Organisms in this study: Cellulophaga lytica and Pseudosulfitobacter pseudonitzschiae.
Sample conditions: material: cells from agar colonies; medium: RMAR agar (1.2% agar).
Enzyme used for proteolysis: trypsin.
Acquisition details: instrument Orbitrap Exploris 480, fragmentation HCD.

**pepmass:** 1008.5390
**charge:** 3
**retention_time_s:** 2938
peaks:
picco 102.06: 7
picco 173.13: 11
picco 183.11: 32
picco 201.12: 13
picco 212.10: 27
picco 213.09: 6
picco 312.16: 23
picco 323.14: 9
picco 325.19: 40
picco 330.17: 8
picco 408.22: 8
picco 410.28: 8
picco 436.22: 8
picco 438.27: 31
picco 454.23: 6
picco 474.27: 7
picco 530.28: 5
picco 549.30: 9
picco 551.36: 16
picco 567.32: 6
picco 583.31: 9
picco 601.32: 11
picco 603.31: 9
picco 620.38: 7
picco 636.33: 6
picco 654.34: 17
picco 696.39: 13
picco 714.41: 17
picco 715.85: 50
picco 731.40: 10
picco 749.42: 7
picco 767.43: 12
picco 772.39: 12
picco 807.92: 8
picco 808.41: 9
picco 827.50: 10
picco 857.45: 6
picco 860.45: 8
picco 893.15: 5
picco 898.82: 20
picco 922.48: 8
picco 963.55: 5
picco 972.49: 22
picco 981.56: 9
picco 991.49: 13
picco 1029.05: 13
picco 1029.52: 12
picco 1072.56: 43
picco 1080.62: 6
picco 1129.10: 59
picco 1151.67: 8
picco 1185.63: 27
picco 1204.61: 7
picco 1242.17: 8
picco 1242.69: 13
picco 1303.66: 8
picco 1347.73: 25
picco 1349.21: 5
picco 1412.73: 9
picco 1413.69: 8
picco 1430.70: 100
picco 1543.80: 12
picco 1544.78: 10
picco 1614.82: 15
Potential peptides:
  VTEPNLIISLTEVALPENVMEKEAQQK 99%
Error: +1.8 ppm
Matched intensity: 78%
Bond coverage: 18 of 26
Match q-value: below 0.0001
Protein: Cytosol non-specific dipeptidase (Celly_0270, F0RH67)
Residues whose order the peaks leave open: V1-T2, P4-N5, T11-E12, P16-E17, N18-V19, A24-K27
Identified fragments: 474.27 y4; 603.31 y5; 731.40 y6; 860.45 y7; 991.49 y8; 1204.61 y10; 1430.70 y12; 715.85 y12^2; 1543.80 y13; 772.39 y13^2; 1614.82 y14; 807.92 y14^2; 857.45 y15^2; 972.49 y17^2; 1029.05 y18^2; 1072.56 y19^2; 1129.10 y20^2; 1185.63 y21^2; 1242.17 y22^2; 1347.73 y24^2; 898.82 y24^3; 201.12 b2; 330.17 b3; 654.34 b6; 767.43 b7; 1080.62 b10; 1413.69 y12-17; 183.11 b2-18; 312.16 b3-18; 636.33 b6-18; 749.42 b7-18; 173.13 a2; 212.10 internal-PN; 325.19 internal-PNL; 438.27 internal-PNLI; 454.23 internal-EPNL; 551.36 internal-PNLII; 102.06 Imm-E; 808.41 y14^2 iso1